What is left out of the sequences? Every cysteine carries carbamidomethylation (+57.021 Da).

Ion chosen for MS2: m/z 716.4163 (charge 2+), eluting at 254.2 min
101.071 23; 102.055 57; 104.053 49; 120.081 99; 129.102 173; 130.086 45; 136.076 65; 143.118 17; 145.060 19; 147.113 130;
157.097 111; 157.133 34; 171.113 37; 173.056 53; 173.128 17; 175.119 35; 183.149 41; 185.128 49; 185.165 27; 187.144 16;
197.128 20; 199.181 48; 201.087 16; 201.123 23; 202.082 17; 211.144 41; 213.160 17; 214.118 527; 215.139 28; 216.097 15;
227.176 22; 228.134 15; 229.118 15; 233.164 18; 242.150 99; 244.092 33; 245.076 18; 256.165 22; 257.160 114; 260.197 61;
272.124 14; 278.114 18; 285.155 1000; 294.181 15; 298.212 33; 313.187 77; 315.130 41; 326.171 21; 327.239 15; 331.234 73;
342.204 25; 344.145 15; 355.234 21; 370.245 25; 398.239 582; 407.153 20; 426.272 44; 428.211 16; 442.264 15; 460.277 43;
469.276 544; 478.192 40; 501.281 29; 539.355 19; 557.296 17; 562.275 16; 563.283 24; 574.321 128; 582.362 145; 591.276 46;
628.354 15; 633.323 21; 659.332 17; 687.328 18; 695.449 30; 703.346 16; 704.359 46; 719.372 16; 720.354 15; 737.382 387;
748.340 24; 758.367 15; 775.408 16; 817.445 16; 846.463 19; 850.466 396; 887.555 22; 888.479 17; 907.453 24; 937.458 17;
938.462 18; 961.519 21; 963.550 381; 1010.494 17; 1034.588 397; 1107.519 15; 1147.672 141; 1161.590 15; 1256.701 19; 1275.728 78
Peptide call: [+43.0058]-LGALALIYNEALK
Chance of being right: 99%
Chemical formula: C66H110N16O19 | Error: +3.3 ppm | Matched intensity: 82% | Bond coverage: 12 of 12
Fragment assignments: 285.16 b3 | 398.24 b4 | 469.28 b5 | 214.12 b2 | 1034.59 y9 | 850.47 y7 | 737.38 y6 | 963.55 y8 | 129.10 a1 | 582.36 b6 | 1147.67 y10 | 147.11 y1 | 574.32 y5 | 257.16 a3 | 157.10 b1 | 242.15 int. GAL | 1275.73 y12 | 313.19 int. GALA | 331.23 y3 | 136.08 imm Y | 260.20 y2 | 102.06 imm E | 185.13 int. AL | 199.18 int. LI-CO | 130.09 y1-NH3 | 460.28 y4 | 315.13 int. NEA | 478.19 int. YNEA | 157.13 int. AL-CO | 298.21 int. LAL | 244.09 int. NE | 695.45 b7 | 370.25 a4 | 256.17 int. ALA | 227.18 int. LI | 407.15 int. YNE | 278.11 int. YN | 557.30 y5-NH3 | 201.09 int. EA | 719.37 y6-H2O | 428.21 int. NEAL | 720.35 y6-NH3 | 216.10 int. NE-CO | 442.26 y4-H2O

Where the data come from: Taxonomy: Homo sapiens. Sample conditions: material: cell line; strain: 59M. Fragmentation by HCD.